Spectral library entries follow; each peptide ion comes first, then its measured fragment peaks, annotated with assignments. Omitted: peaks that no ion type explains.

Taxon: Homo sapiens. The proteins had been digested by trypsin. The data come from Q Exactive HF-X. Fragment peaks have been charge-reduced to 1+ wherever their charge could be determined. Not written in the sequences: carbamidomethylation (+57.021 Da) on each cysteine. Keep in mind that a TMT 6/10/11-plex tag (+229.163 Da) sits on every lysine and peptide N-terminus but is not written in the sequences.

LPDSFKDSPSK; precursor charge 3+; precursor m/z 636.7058
120.081  7 = F immonium
230.170  100 = cleaved tag
315.259  27 = a1
343.254  29 = b1
376.276  22 = y1
555.334  10 = b3
560.361  13 = y3
647.393  21 = y4
762.419  5 = y5
1261.720  14 = b7
1353.779  23 = y8
1565.857  39 = y10
1908.105  70 = precursor
Conf.: high, 99%

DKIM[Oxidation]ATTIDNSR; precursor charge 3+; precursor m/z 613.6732
158.092  11 = y1-NH3
175.119  28 = y1
230.170  67 = cleaved tag
245.125  9 = y2-NH3
317.202  8 = a1
345.197  15 = b1
359.169  8 = y3-NH3
376.194  58 = y3
674.459  21 = a2
702.454  17 = b2
705.351  11 = y6
787.544  100 = a3
806.400  9 = y7
815.539  16 = b3
877.436  11 = y8
898.576  12 = b4-CH4SO
960.473  12 = y9-CH4SO
1070.663  11 = b6-CH4SO
1399.820  47 = b9-CH4SO
1430.817  22 = y11-CH4SO
1463.818  9 = b9
Conf.: high, 99%